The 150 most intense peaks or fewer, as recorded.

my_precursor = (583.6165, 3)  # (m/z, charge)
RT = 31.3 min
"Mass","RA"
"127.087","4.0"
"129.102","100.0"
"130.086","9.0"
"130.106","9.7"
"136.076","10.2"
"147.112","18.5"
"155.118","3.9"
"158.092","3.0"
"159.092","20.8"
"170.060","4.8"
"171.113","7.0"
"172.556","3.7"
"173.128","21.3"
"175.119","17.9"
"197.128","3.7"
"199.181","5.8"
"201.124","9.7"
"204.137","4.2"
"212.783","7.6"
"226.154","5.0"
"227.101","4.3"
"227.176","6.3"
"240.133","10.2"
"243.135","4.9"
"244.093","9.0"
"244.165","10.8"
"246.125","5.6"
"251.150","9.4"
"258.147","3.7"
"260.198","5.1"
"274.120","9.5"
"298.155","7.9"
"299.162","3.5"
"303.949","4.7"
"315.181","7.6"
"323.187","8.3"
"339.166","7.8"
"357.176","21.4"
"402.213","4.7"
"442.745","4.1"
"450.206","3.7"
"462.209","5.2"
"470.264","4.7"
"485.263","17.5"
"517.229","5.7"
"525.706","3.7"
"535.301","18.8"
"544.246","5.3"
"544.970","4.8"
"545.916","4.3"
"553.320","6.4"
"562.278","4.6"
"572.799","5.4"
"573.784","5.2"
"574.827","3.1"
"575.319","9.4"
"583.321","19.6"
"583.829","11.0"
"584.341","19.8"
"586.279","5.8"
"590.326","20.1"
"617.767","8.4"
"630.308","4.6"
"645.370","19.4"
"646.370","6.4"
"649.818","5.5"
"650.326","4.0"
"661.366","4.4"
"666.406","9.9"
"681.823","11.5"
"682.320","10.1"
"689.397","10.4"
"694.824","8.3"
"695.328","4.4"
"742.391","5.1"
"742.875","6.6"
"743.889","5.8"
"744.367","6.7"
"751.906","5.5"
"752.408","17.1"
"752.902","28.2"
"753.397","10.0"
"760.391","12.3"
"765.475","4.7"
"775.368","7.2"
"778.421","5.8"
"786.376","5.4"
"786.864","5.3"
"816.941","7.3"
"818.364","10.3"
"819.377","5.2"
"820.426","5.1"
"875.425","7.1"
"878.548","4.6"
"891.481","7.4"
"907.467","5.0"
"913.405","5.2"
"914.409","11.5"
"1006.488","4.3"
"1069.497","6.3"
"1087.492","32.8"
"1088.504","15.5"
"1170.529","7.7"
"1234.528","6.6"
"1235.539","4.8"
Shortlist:
- LSWKM[Oxidation]PDDDGGDRIK | 99%
Modifications: oxidation on M5; Elemental formula: C74H117N21O26S; Theoretical neutral mass: 1747.8199 Da; Precursor mass error: +4.4 ppm; Matched intensity: 41%; Bond coverage: 10 of 14; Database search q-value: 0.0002; Protein match: Titin (Ttn, A2ASS6); Precursor neutral mass: 1747.828 Da; Residues the ladder does not order: P6-D7, G10-R13
Peak annotations:
y1: 147.112
y2: 260.198
y6: 645.370
y6²⁺: 323.187
y7: 760.391
y8: 875.425
y10: 1087.492
y10²⁺: 544.246
y11: 1234.528
y11²⁺: 617.767
y12²⁺: 681.823
y14²⁺: 818.364
y14³⁺: 545.916
b2: 201.124
b4²⁺: 258.147
y1-H2O: 129.102
y1-NH3: 130.086
y7-H2O: 742.391
y10-H2O: 1069.497
y11-CH4SO: 1170.529
y12-CH4SO²⁺: 649.818
y14-CH4SO²⁺: 786.376
a2: 173.128
prec-CH4SO³⁺: 562.278
SWK internal: 402.213
imm. W: 159.092
y1-H2O M+1: 130.106
y6 M+1: 646.370
y12²⁺ M+1: 682.320
y10 M+1: 1088.504
y11 M+1: 1235.539

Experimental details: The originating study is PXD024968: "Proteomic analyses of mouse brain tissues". The sample derives from Mus musculus. The protein sample was treated with trypsin for digestion. Precursors were fragmented using HCD; instrument: Q Exactive HF.